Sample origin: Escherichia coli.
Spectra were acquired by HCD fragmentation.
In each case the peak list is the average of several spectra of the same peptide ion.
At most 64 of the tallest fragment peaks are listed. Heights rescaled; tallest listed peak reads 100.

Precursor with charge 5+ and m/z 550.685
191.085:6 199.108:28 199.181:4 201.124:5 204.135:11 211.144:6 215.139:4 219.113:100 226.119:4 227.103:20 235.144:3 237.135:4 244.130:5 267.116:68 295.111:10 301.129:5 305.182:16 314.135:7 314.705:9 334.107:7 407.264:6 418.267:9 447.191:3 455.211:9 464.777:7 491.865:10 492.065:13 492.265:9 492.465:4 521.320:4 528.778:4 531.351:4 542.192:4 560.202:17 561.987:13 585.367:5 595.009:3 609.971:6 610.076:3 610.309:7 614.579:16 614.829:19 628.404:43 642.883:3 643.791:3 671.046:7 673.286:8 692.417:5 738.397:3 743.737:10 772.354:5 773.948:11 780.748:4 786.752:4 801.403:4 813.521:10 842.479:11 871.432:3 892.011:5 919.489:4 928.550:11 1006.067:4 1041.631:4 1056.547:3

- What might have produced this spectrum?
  {"YMPESMDIVHYVDKLDGKPLLTGK": "confident"}

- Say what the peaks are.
  267.116	a2
628.404	y6
199.108	internal PE-CO
227.103	internal PE
560.202	internal PESMD
305.182	y3
492.065	y22^5 isotope
561.987	y15+++
773.948	y14++
842.479	y15++
928.550	y9
204.135	y2
491.865	y22^5
295.111	b2
813.521	y8
743.737	y20+++
418.267	y4
492.265	y22^5 2nd isotope
314.705	y6++
673.286	internal PESMDI
334.107	internal SMD
314.135	internal PES
464.777	y9++
671.046	y18+++
407.264	y8++
211.144	internal PL
301.129	internal HY
692.417	y13++
585.367	y11++
244.130	internal DK
892.011	y16++
201.124	y4-NH3++
786.752	y21+++
1041.631	y10
215.139	internal LT
492.465	y22^5 3rd isotope
521.320	y10++
237.135	internal VH
1006.067	y18++
531.351	y5
595.009	y16+++
447.191	internal SMDI
642.883	y12++